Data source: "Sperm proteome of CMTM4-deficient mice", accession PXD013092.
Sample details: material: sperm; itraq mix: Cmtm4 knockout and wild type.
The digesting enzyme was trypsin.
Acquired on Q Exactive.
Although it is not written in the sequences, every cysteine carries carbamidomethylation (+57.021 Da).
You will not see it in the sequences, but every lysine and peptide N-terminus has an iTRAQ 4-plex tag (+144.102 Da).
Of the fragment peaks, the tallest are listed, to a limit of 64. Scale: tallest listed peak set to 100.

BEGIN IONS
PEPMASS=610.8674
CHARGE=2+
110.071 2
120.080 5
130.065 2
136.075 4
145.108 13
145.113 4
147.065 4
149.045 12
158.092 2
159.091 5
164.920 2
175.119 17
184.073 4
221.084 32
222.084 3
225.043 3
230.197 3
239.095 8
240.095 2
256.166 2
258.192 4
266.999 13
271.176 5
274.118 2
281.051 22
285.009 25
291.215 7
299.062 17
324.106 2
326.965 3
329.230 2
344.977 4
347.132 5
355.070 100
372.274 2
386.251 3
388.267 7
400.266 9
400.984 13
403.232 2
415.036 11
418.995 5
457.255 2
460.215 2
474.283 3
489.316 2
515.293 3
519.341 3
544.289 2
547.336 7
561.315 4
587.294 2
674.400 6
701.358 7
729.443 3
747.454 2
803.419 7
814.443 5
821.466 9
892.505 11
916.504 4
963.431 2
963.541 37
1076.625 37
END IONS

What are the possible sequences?
IAAFISWLR
Estimated confidence: high, 99%

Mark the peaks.
imm. F	120.08
cleaved tag	145.11
y1-NH3	158.09
imm. W	159.09
y1	175.12
a1	230.20
b1	258.19
y2-NH3	271.18
b2	329.23
a3	372.27
b3	400.27
internal AAFI	403.23
y3-NH3	457.26
y3	474.28
a4	519.34
y4-NH3	544.29
b4	547.34
y4	561.32
y5	674.40
b6-H2O	729.44
b6	747.45
y6	821.47
y7	892.51
y8	963.54

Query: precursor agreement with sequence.
From the calculated m/z, 610.8672, an error of +0.3 ppm follows.

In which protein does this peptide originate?
Protein transport protein Sec24A (Sec24a, Q3U2P1), residues 1032 to 1040.

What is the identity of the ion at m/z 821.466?
Assignment for m/z 821.466: y6, i.e. the last 6 residues (FISWLR), charge 1+.

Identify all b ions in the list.
b1, b2, b3, b4 and b6.